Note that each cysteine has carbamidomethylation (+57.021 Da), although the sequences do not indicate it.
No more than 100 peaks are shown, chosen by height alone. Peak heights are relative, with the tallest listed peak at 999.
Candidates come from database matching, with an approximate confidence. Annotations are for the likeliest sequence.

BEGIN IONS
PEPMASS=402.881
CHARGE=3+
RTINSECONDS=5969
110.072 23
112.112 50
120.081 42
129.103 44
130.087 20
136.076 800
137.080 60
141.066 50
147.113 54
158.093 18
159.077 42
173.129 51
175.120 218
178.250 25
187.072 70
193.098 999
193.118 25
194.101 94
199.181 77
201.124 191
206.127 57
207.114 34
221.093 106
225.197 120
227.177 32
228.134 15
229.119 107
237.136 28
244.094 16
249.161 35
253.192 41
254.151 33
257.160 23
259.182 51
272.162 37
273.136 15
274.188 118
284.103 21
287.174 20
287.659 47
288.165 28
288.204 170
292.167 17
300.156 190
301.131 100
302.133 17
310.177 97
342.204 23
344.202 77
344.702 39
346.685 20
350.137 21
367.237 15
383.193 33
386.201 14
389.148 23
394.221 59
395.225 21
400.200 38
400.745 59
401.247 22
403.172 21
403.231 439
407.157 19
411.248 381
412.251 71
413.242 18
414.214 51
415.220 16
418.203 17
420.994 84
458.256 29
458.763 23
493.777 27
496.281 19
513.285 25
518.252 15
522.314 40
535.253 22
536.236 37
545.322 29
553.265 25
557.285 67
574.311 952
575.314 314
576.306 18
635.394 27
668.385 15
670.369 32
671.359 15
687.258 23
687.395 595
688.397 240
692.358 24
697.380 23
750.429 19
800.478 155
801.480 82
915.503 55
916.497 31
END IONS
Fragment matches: 193.10 is a2, 574.31 is y4, 136.08 is imm(Y), 687.40 is y5, 411.25 is y3, 575.31 is y4+i, 688.40 is y5+i, 175.12 is y1, 201.12 is int. DL-CO, 300.16 is int. ADL, 800.48 is y6, 274.19 is y2, 229.12 is int. DL, 221.09 is b2, 301.13 is int. YH, 194.10 is a2+i, 801.48 is y6+i, 199.18 is int. LL-CO, 344.20 is y5^2, 412.25 is y3+i, 187.07 is int. AD, 557.29 is y4-NH3, 137.08 is imm(Y)+i, 394.22 is y3-NH3, 400.75 is y6^2, 206.13 is y3^2, 915.50 is y7, 414.21 is int. LYH, 287.66 is y4^2, 159.08 is int. AD-CO, 344.70 is y5^2+i, 400.20 is int. YHV, 670.37 is y5-NH3, 227.18 is int. LL, 458.26 is y7^2, 237.14 is int. HV, 493.78 is y8^2, 513.29 is int. LYHV, 342.20 is int. DLL, 257.16 is y2-NH3, 389.15 is b4-H2O, 110.07 is imm(H), 401.25 is y6^2+i, 395.23 is y3-NH3+i, 350.14 is int. YAD, 407.16 is b4, 413.24 is int. ADLL, 158.09 is y1-NH3, 302.13 is int. YH+i, 415.22 is int. LYH+i, 273.14 is int. YH-CO
First choice: GYADLLYHVR (99%)
Modifications: none; Elemental formula: C56H83N15O15; Matched intensity: 76%; Source protein: Isoleucine--tRNA ligase, cytoplasmic (iars-1, Q21926); Organism: Caenorhabditis elegans; Order not shown by the fragments: G1-Y2

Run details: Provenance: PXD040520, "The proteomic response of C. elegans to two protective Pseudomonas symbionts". Sample from Caenorhabditis elegans. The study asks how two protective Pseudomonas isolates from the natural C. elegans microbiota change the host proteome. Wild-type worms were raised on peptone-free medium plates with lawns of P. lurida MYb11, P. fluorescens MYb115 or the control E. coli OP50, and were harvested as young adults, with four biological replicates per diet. Experimental condition: material: whole body; genotype: wild type; treatment: Escherichia coli OP50 (control); time: 12 h post L4 (young adult); medium: peptone-free medium plates. Cleaved with trypsin. Instrument: Orbitrap Fusion Lumos; fragmentation: HCD.